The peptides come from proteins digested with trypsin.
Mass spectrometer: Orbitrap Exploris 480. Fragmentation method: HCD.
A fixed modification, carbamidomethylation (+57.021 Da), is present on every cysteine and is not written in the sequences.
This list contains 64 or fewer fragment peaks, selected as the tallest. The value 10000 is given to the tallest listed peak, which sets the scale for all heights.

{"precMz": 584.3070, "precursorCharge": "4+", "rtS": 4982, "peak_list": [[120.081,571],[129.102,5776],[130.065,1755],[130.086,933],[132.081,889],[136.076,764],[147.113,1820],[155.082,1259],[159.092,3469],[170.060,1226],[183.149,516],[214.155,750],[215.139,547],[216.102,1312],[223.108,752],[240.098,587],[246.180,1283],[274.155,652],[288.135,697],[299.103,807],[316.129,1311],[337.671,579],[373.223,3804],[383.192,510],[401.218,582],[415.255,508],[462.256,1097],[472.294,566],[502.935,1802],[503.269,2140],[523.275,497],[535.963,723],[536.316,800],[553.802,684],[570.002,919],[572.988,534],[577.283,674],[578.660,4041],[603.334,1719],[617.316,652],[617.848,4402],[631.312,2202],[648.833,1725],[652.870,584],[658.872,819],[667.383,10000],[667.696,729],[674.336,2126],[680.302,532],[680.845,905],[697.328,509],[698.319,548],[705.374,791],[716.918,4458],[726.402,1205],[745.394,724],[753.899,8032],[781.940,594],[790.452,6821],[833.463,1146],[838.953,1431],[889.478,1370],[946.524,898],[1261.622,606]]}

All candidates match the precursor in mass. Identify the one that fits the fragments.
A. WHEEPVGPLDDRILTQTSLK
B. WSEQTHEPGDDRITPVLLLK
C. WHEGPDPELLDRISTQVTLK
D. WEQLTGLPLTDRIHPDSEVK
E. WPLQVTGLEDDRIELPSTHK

D.

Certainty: 0.99
Peak identities: y1-H2O+ 129.102, y1-NH3+ 130.086, y1+ 147.113, immonium W 159.092, y2+ 246.180, a2+ 288.135, b2+ 316.129, y6++ 337.671, y4+ 462.256, y13+++ 502.935, y13+++ iso1 503.269, y5+ 577.283, y11++ 648.833, y6+ 674.336, b6-H2O+ 697.328, b6-NH3+ 698.319, y12++ 705.374, y13++ 753.899, y15++ 838.953, y16++ 889.478